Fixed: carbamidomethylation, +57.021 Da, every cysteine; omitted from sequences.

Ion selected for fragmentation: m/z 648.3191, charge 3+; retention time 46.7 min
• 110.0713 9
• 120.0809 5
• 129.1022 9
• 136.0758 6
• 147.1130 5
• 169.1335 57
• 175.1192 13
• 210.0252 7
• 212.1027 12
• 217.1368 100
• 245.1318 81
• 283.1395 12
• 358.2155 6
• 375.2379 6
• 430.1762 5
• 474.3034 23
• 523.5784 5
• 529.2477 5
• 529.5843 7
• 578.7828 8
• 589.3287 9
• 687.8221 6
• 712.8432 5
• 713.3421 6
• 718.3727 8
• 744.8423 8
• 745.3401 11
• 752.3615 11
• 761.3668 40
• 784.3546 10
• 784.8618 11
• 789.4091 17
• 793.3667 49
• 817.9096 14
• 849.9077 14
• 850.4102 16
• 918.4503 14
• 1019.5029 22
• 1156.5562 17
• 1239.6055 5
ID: IMLPNAM[Oxidation]HTEAEDVSLR [0.99]
PTMs: oxidation on M7
Molecular formula: C81H135N23O28S2
Calculated monoisotopic mass: 1941.9288 Da
Bond coverage: 13 of 16
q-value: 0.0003
Precursor neutral mass: 1941.935 Da
Order not fixed by the main ion series: I1-M2, A6-M7, S15-L16
Peak assignments:
• 110.0713 9 = Imm-H
• 120.0809 5 = unknown
• 129.1022 9 = unknown
• 136.0758 6 = unknown
• 147.1130 5 = unknown
• 169.1335 57 = unknown
• 175.1192 13 = y1
• 210.0252 7 = unknown
• 212.1027 12 = PN internal
• 217.1368 100 = a2
• 245.1318 81 = b2
• 283.1395 12 = PNA internal
• 358.2155 6 = b3
• 375.2379 6 = y3
• 430.1762 5 = PNAM[Oxidation] internal
• 474.3034 23 = y4
• 523.5784 5 = unknown
• 529.2477 5 = y14 3+
• 529.5843 7 = y14 3+ M+1
• 578.7828 8 = y10 2+
• 589.3287 9 = y5
• 687.8221 6 = y12 2+
• 712.8432 5 = y13-CH4SO 2+
• 713.3421 6 = y13-CH4SO 2+ M+1
• 718.3727 8 = y6
• 744.8423 8 = y13 2+
• 745.3401 11 = y13 2+ M+1
• 752.3615 11 = unknown
• 761.3668 40 = y14-CH4SO 2+
• 784.3546 10 = y14-H2O 2+
• 784.8618 11 = b14 2+
• 789.4091 17 = y7
• 793.3667 49 = y14 2+
• 817.9096 14 = y15-CH4SO 2+
• 849.9077 14 = y15 2+
• 850.4102 16 = y15 2+ M+1
• 918.4503 14 = y8
• 1019.5029 22 = y9
• 1156.5562 17 = y10
• 1239.6055 5 = unknown

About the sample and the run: Species listed for the study: Mus musculus and Rattus norvegicus. Proteolysis: trypsin.